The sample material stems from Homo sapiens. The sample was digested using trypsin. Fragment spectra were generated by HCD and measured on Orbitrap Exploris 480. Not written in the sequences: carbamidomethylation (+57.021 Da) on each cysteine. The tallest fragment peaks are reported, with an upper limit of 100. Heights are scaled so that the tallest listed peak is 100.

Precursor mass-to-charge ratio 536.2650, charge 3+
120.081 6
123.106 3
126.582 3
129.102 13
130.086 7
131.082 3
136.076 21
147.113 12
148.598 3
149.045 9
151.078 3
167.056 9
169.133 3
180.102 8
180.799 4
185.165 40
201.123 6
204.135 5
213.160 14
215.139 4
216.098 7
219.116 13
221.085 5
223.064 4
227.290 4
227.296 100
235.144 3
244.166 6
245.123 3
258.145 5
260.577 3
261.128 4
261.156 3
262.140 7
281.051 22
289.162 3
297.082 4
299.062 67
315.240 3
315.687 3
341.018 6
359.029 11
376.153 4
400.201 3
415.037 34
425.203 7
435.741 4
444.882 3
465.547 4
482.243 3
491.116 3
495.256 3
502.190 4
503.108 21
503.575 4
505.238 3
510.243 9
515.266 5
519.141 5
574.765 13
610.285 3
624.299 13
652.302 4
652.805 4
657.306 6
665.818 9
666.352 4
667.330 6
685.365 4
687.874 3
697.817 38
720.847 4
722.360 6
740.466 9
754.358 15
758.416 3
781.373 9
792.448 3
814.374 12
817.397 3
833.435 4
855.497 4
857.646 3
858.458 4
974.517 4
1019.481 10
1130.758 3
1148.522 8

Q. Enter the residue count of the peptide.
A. 13 residues.

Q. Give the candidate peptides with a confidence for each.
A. VLM(+15.99)VETHNEIYDK
Estimated confidence: confident

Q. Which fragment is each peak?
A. a2 (185.165), y11++ (697.817), Imm-Y (136.076), y12++ (754.358), b2 (213.160), y9++ (574.765), y1-H2O (129.102), y10++ (624.299), y1 (147.113), y8 (1019.481), y6 (781.373), y11-CH4SO++ (665.818), y8++ (510.243), y9 (1148.522), y2 (262.140), y1-NH3 (130.086), y3 (425.203), y5 (667.330), y12-CH4SO++ (722.360), y11+++ (465.547), int M(+15.99)VE (376.153)